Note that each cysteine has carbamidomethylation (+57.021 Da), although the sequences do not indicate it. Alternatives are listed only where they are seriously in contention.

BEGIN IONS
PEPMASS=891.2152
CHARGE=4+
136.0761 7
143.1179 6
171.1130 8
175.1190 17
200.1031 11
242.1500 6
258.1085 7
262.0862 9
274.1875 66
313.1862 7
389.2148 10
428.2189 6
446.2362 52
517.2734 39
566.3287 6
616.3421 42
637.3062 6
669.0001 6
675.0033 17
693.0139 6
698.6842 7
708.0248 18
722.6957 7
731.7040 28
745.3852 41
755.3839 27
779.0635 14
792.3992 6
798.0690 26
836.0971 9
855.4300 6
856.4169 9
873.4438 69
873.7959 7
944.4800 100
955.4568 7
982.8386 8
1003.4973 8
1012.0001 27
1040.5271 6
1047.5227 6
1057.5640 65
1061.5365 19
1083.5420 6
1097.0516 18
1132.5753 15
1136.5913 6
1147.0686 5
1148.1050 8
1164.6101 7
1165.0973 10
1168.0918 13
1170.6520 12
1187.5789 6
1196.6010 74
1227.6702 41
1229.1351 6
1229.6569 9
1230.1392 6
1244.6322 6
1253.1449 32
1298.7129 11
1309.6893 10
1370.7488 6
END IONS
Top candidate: NM[Oxidation]SVIAHVDHGKSTLTDSLVAAAGIIAQEVAGDVR
Chance of being right: 99%
PTMs: oxidation on M2; Elemental formula: C151H253N45O52S; Precursor error: +1.7 ppm; Protein match: Elongation factor 2 (LOS1, Q9ASR1); Position in protein: 21-55; Organism: Arabidopsis thaliana; Measured neutral mass: 3560.832 Da
Peak identities:
y1 175.1190
y2 274.1875
y3 389.2148
y4 446.2362
y5 517.2734
y6 616.3421
y7 745.3852
y8 873.4438
y9 944.4800
y10 1057.5640
y11 1170.6520
y12 1227.6702
y13 1298.7129
b2 262.0862
b18(2+) 955.4568
b18(3+) 637.3062
b19(2+) 1012.0001
b19(3+) 675.0033
b20(2+) 1061.5365
b20(3+) 708.0248
b21(2+) 1097.0516
b21(3+) 731.7040
b22(2+) 1132.5753
b22(3+) 755.3839
b23(2+) 1168.0918
b23(3+) 779.0635
b24(2+) 1196.6010
b24(3+) 798.0690
b25(2+) 1253.1449
b26(2+) 1309.6893
b29(3+) 982.8386
y4-H2O 428.2189
y8-H2O 855.4300
y8-NH3 856.4169
b25-NH3(2+) 1244.6322
int. VA-CO 143.1179
int. VA 171.1130
int. AQ 200.1031
int. VAA 242.1500
int. QE 258.1085
int. IAQ 313.1862

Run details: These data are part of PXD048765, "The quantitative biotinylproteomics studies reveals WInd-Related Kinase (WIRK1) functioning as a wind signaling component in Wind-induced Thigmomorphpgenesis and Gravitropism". Sample origin: Arabidopsis thaliana. Aerial tissue urea extraction, streptavidin enrichment of biotinylproteins, SDS-PAGE in-gel trypsin digestion, streptavidin enrichment of biotinylpeptides, C18 nanoLC, Orbitrap Fusion Lumos, HCD, data-dependent acquisition. Experimental condition: material: aerial parts; treatment: wind 4 m/s for 5 min; genotype: MKK1-TurboID transgenic. Which instrument? Orbitrap Fusion Lumos.